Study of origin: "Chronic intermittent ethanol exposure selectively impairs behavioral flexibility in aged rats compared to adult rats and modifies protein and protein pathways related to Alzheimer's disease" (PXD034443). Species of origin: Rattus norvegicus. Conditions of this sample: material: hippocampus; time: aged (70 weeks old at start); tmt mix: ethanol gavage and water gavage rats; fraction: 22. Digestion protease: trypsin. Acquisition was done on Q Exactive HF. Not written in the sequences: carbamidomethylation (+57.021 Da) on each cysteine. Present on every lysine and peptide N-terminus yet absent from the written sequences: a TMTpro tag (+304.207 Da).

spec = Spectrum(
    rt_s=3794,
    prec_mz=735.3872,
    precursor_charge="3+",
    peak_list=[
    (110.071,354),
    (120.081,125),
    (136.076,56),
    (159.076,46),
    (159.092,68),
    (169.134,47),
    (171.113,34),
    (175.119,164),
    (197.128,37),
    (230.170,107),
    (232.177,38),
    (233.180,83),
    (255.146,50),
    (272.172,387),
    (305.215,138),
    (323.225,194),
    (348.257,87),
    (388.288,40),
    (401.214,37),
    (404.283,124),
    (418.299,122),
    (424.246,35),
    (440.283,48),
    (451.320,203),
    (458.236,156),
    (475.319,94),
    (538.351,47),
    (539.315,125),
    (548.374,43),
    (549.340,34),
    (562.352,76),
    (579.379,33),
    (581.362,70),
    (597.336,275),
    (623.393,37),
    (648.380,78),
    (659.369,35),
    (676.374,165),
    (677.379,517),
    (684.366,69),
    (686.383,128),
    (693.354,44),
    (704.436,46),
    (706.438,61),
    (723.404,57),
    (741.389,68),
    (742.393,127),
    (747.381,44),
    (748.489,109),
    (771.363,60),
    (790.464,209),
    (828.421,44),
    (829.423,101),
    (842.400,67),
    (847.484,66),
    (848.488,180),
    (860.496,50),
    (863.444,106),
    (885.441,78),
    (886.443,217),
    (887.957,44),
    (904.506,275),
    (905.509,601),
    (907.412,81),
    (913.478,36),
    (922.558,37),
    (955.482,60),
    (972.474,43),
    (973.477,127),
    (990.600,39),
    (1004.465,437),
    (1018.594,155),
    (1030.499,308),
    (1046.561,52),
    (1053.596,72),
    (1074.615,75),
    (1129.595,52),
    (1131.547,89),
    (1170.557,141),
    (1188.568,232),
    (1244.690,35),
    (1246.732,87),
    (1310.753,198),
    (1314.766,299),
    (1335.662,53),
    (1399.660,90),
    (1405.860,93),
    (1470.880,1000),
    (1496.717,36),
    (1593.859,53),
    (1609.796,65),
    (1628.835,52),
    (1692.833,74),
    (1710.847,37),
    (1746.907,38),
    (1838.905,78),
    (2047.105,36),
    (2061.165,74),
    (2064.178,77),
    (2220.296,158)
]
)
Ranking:
* VASDLGGLGTGSGSGSPVEPR, 99%
Modified residues: only the fixed ones; Formula: C86[13C]7H155N25[15N]2O34; Backbone bonds with an ion: 17 of 20; Protein's organism: Rattus norvegicus; Measured neutral mass: 2203.140 Da; Residues the ladder does not order: L8-G9, T10-G11, P17-V18
Ion assignments: 175.119: y1; 255.146: y2-NH3; 272.172: y2; 305.215: cleaved tag; 401.214: y3; 404.283: b1; 475.319: b2; 562.352: b3; 597.336: y5; 659.369: b4-H2O; 677.379: b4; 684.366: y6; 741.389: y7; 790.464: b5; 828.421: y8; 847.484: b6; 885.441: y9; 904.506: b7; 972.474: y10; 1074.615: b9